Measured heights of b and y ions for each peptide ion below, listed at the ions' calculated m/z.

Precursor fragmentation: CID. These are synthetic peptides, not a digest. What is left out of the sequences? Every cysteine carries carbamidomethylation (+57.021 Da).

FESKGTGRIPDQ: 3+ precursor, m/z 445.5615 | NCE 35
147.076 / 9 "y1"
246.626 / 1 "b4^2"
262.103 / 2 "y2"
275.137 / 1 "b5^2"
277.118 / 19 "b2"
314.674 / 1 "y5^2"
325.661 / 1 "b6^2"
343.185 / 1 "y6^2"
354.172 / 1 "b7^2"
359.156 / 8 "y3"
364.150 / 1 "b3"
393.709 / 1 "y7^2"
422.220 / 2 "y8^2"
432.222 / 3 "b8^2"
472.240 / 1 "y4"
486.267 / 1 "y9^2"
488.764 / 12 "b9^2"
492.245 / 1 "b4"
529.783 / 63 "y10^2"
537.291 / 5 "b10^2"
549.267 / 1 "b5"
594.804 / 100 "b11^2"
628.341 / 1 "y5"
650.314 / 3 "b6"
685.363 / 2 "y6"
707.336 / 1 "b7"
786.410 / 1 "y7"
843.432 / 2 "y8"
863.437 / 1 "b8"
976.521 / 1 "b9"

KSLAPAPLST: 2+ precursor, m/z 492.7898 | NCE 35
207.098 / 23 "y2"
216.134 / 2 "b2"
249.158 / 1 "b5^2"
320.182 / 1 "y3"
329.218 / 7 "b3"
333.203 / 6 "b7^2"
389.745 / 5 "b8^2"
400.255 / 74 "b4"
417.234 / 72 "y4"
433.261 / 67 "b9^2"
497.308 / 2 "b5"
568.345 / 95 "b6"
585.324 / 66 "y6"
656.361 / 11 "y7"
665.398 / 4 "b7"
769.445 / 1 "y8"
778.482 / 100 "b8"
856.477 / 2 "y9"
865.514 / 50 "b9"

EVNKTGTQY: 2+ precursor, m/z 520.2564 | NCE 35
182.081 / 56 "y1"
229.118 / 13 "b2"
310.140 / 23 "y2"
315.166 / 1 "b6^2"
343.161 / 4 "b3"
406.201 / 17 "y7^2"
429.719 / 20 "b8^2"
455.735 / 2 "y8^2"
468.209 / 37 "y4"
471.256 / 13 "b4"
569.257 / 100 "y5"
572.304 / 5 "b5"
629.325 / 4 "b6"
697.352 / 25 "y6"
730.373 / 7 "b7"
811.394 / 55 "y7"
858.432 / 18 "b8"
910.463 / 1 "y8"

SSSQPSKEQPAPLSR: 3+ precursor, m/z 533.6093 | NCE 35
175.071 / 3 "b2"
175.119 / 3 "y1"
188.121 / 1 "y3^2"
236.648 / 4 "y4^2"
262.103 / 1 "b3"
262.151 / 1 "y2"
272.166 / 1 "y5^2"
320.692 / 19 "y6^2"
351.674 / 1 "b7^2"
384.722 / 2 "y7^2"
390.162 / 11 "b4"
416.196 / 2 "b8^2"
449.243 / 1 "y8^2"
472.288 / 47 "y4"
480.225 / 48 "b9^2"
487.215 / 1 "b5"
513.291 / 1 "y9^2"
528.751 / 1 "b10^2"
543.325 / 3 "y5"
564.270 / 39 "b11^2"
574.247 / 1 "b6"
605.333 / 100 "y11^2"
640.378 / 48 "y6"
669.338 / 7 "b13^2"
669.362 / 7 "y12^2"
702.342 / 1 "b7"
712.854 / 13 "b14^2"
712.878 / 13 "y13^2"
756.394 / 1 "y14^2"
768.436 / 1 "y7"
831.384 / 3 "b8"
897.479 / 1 "y8"
959.443 / 11 "b9"
1112.606 / 1 "y10"
1127.533 / 1 "b11"

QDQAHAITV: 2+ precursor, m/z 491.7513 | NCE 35
219.134 / 92 "y2"
244.093 / 4 "b2"
290.627 / 1 "b5^2"
306.179 / 1 "y6^2"
326.146 / 2 "b6^2"
332.218 / 5 "y3"
370.208 / 1 "y7^2"
372.151 / 3 "b3"
382.688 / 14 "b7^2"
403.255 / 4 "y4"
433.212 / 100 "b8^2"
443.188 / 4 "b4"
540.314 / 4 "y5"
580.247 / 6 "b5"
611.351 / 4 "y6"
651.284 / 8 "b6"
739.410 / 7 "y7"
764.369 / 92 "b7"
854.437 / 1 "y8"
865.416 / 8 "b8"

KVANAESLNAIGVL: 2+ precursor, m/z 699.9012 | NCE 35
228.171 / 1 "b2"
231.170 / 1 "y2"
288.192 / 3 "y3"
299.208 / 2 "b3"
350.685 / 1 "b7^2"
401.276 / 3 "y4"
407.227 / 1 "b8^2"
413.251 / 1 "b4"
464.248 / 1 "b9^2"
472.313 / 2 "y5"
484.288 / 4 "b5"
499.767 / 4 "b10^2"
556.309 / 6 "b11^2"
584.820 / 24 "b12^2"
586.356 / 4 "y6"
613.330 / 7 "b6"
634.354 / 100 "b13^2"
699.440 / 1 "y7"
700.362 / 1 "b7"
786.472 / 3 "y8"
813.446 / 6 "b8"
915.515 / 2 "y9"
927.489 / 5 "b9"
986.552 / 1 "y10"
998.527 / 11 "b10"
1100.595 / 1 "y11"
1111.611 / 21 "b11"
1168.632 / 9 "b12"
1171.632 / 1 "y12"
1267.700 / 1 "b13"
1270.700 / 1 "y13"

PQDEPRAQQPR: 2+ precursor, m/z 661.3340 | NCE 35
226.119 / 5 "b2"
272.172 / 5 "y2"
341.146 / 6 "b3"
378.217 / 1 "y6^2"
397.693 / 1 "b7^2"
400.230 / 2 "y3"
426.744 / 100 "y7^2"
470.188 / 11 "b4"
491.265 / 46 "y8^2"
525.752 / 2 "b9^2"
528.289 / 4 "y4"
548.778 / 7 "y9^2"
567.241 / 1 "b5"
574.278 / 1 "b10^2"
599.326 / 11 "y5"
612.808 / 6 "y10^2"
723.342 / 4 "b6"
755.427 / 1 "y6"
794.379 / 2 "b7"
852.480 / 13 "y7"
922.438 / 4 "b8"
981.522 / 1 "y8"
1050.496 / 11 "b9"
1096.549 / 1 "y9"
1147.549 / 2 "b10"

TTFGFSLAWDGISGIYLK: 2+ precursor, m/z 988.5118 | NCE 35
350.171 / 1 "b3"
407.193 / 2 "b4"
423.260 / 30 "y3"
483.269 / 2 "y9^2"
536.344 / 12 "y4"
554.261 / 8 "b5"
593.366 / 27 "y5"
641.293 / 8 "b6"
668.369 / 3 "y12^2"
680.398 / 54 "y6"
711.885 / 5 "y13^2"
754.377 / 14 "b7"
785.419 / 4 "y14^2"
793.482 / 12 "y7"
813.930 / 7 "y15^2"
825.414 / 14 "b8"
850.503 / 46 "y8"
887.464 / 27 "y16^2"
937.988 / 1 "y17^2"
965.530 / 68 "y9"
1011.493 / 11 "b9"
1126.520 / 22 "b10"
1151.609 / 100 "y10"
1183.542 / 4 "b11"
1222.647 / 84 "y11"
1296.626 / 20 "b12"
1335.731 / 17 "y12"
1383.658 / 12 "b13"
1422.763 / 35 "y13"
1440.679 / 3 "b14"
1553.763 / 26 "b15"
1569.831 / 5 "y14"
1626.853 / 6 "y15"
1716.827 / 9 "b16"
1773.921 / 2 "y16"
1829.911 / 8 "b17"

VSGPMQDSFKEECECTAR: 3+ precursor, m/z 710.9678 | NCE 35
244.129 / 1 "b3"
246.156 / 1 "y2"
254.121 / 1 "y4^2"
318.642 / 1 "y5^2"
341.182 / 2 "b4"
347.204 / 3 "y3"
398.657 / 3 "y6^2"
463.179 / 1 "y7^2"
472.222 / 2 "b5"
507.234 / 6 "y4"
527.700 / 2 "y8^2"
539.255 / 1 "b10^2"
591.748 / 7 "y9^2"
600.281 / 2 "b6"
603.777 / 2 "b11^2"
636.277 / 16 "y5"
665.282 / 7 "y10^2"
668.298 / 4 "b12^2"
715.308 / 1 "b7"
748.313 / 1 "b13^2"
766.311 / 29 "y12^2"
796.308 / 10 "y6"
802.340 / 1 "b8"
812.835 / 3 "b14^2"
830.341 / 22 "y13^2"
895.861 / 12 "y14^2"
925.350 / 4 "y7"
943.374 / 1 "b16^2"
944.387 / 23 "y15^2"
949.408 / 4 "b9"
972.898 / 100 "y16^2"
1054.393 / 5 "y8"
1077.503 / 1 "b10"
1182.488 / 1 "y9"
1206.546 / 1 "b11"
1416.588 / 1 "y11"
1531.615 / 1 "y12"

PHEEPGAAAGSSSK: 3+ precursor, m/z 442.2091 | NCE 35
147.113 / 1 "y1"
234.145 / 1 "y2"
235.119 / 1 "b2"
268.637 / 9 "y6^2"
295.632 / 3 "b5^2"
304.156 / 25 "y7^2"
321.177 / 2 "y3"
324.143 / 3 "b6^2"
339.674 / 4 "y8^2"
359.661 / 48 "b7^2"
364.162 / 3 "b3"
368.185 / 1 "y9^2"
395.180 / 100 "b8^2"
408.209 / 8 "y4"
416.712 / 9 "y10^2"
430.698 / 99 "b9^2"
459.209 / 8 "b10^2"
465.230 / 71 "y5"
481.233 / 1 "y11^2"
493.204 / 3 "b4"
502.725 / 3 "b11^2"
536.267 / 41 "y6"
545.754 / 2 "y12^2"
546.241 / 2 "b12^2"
589.757 / 3 "b13^2"
590.257 / 2 "b5"
607.305 / 18 "y7"
614.284 / 2 "y13^2"
647.278 / 4 "b6"
678.342 / 1 "y8"
718.315 / 19 "b7"
735.363 / 1 "y9"
789.353 / 9 "b8"
860.390 / 1 "b9"